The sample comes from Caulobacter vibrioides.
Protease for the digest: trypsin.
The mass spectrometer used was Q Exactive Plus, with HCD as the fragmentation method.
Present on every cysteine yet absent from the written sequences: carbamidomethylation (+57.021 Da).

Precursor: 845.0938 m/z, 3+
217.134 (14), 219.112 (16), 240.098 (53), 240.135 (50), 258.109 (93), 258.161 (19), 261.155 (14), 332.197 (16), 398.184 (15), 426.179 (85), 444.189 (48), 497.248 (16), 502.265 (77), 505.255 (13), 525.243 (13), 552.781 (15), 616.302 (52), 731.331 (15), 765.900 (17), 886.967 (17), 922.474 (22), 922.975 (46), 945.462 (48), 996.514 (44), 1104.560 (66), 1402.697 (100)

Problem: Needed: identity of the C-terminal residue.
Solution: K, that is, lysine.

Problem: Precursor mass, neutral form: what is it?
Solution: In daltons, 2532.260, from (m/z − 1.00728) × 3.

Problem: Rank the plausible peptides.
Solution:
- EQWVFALEKPFNVTLDNPGSNK (almost certain)

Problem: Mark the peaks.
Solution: 1402.70 -> y(13), 258.11 -> b(2), 426.18 -> b(3)-H2O, 502.27 -> y(5), 240.10 -> b(2)-H2O, 616.30 -> y(6), 444.19 -> b(3), 945.46 -> y(9), 922.98 -> y(17) 2+ 13C, 922.47 -> y(17) 2+, 765.90 -> y(14) 2+, 886.97 -> y(16) 2+, 219.11 -> int. FA, 332.20 -> int. FAL, 731.33 -> y(7), 261.16 -> y(2), 525.24 -> b(4)-H2O

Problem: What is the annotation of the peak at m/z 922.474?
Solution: The identity of the m/z 922.474 peak is y(17) 2+: the last 17 residues (ALEKPFNVTLDNPGSNK), charge 2+.